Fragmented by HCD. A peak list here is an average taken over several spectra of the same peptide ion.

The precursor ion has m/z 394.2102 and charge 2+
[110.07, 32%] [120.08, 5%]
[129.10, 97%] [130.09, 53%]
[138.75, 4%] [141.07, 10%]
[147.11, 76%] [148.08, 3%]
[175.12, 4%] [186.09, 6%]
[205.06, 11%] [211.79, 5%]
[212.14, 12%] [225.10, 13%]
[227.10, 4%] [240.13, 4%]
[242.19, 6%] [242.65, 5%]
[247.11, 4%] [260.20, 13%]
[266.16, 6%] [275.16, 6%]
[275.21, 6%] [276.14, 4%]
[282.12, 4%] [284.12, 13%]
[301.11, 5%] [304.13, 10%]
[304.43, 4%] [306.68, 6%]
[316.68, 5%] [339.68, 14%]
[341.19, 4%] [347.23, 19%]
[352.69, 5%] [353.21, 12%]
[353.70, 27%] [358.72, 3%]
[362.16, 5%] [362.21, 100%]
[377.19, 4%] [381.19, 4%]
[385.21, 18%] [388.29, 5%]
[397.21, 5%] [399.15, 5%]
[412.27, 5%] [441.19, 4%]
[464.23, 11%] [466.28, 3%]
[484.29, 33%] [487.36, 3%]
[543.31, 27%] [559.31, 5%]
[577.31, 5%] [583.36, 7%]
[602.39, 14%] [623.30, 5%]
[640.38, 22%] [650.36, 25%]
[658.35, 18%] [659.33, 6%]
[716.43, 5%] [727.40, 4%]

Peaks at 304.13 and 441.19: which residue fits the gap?
Gap 137.06: histidine (H), residue mass 137.06.

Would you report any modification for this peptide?
Yes (oxidation on M1).

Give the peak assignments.
y1+ +K = 147.11, y2+ +L = 260.20, y3+ +S = 347.23, y4+ +H = 484.29, y4++ = 242.65, y5+ +V = 583.36, y6+ +G = 640.38, b2+ +M(ox)G = 205.06, b3+ +V = 304.13, b4+ +H = 441.19, y1-H2O+ = 129.10, y1-NH3+ = 130.09, y2-H2O+ = 242.19, y4-H2O+ = 466.28, b2-CH4SO+ = 141.07, b3-CH4SO+ = 240.13, b4-CH4SO+ = 377.19, b5-CH4SO+ = 464.23, b6-CH4SO+ = 577.31, b6-H2O+ = 623.30, p-CH4SO++ = 362.21, p-H2O++ = 385.21, internal-GVHS = 381.19, imm. H = 110.07

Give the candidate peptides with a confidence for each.
M(ox)GVHSLK
Est. probability: 0.99

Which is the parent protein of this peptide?
tRNA hydroxylation protein P (trhP, P76403), residues 281 to 287.

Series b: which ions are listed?
b2, b3 and b4.